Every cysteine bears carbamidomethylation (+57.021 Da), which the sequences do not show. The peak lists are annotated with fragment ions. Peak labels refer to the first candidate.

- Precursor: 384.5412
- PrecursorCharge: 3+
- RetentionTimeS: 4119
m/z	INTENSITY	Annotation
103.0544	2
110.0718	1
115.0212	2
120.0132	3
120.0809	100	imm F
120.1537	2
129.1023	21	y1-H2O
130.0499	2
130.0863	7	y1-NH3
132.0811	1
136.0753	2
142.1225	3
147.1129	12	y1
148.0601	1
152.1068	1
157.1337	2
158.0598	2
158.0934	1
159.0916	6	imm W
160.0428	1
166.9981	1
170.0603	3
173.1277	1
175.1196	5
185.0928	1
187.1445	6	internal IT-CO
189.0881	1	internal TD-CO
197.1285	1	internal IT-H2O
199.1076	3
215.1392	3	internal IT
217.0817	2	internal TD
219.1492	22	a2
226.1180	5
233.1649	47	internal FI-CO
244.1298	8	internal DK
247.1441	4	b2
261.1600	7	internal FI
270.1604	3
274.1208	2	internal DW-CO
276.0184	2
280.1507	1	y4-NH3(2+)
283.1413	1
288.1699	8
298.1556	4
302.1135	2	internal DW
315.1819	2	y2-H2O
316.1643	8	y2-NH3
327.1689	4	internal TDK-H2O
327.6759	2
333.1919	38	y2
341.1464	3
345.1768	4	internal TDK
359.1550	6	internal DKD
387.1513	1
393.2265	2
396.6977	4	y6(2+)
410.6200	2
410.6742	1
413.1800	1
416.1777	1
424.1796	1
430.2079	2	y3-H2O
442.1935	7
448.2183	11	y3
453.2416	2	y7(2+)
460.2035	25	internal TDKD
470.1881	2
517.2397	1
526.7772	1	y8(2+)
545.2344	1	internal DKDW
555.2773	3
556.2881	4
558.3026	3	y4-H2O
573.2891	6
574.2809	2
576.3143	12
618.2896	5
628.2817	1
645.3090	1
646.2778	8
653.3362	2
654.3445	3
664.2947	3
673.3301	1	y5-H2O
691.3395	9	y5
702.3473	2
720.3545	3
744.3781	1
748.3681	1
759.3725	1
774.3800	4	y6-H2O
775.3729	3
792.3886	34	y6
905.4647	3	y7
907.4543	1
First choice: VFITDKDWK, probability 99%
Modifications: none | Monoisotopic mass: 1150.6023 Da | Bond coverage: 7 of 8 | From protein: Inorganic pyrophosphatase (DPMN_024284, A0A9D4LPG1) | Residues: 18-26 | Precursor neutral mass: 1150.602 Da

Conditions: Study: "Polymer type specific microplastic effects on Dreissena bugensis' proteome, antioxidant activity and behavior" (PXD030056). The sample analysed here came from Dreissena rostriformis bugensis. Sample details: material: digestive gland. The peptides result from digestion with trypsin. Measurements were performed with Q Exactive HF-X as the instrument.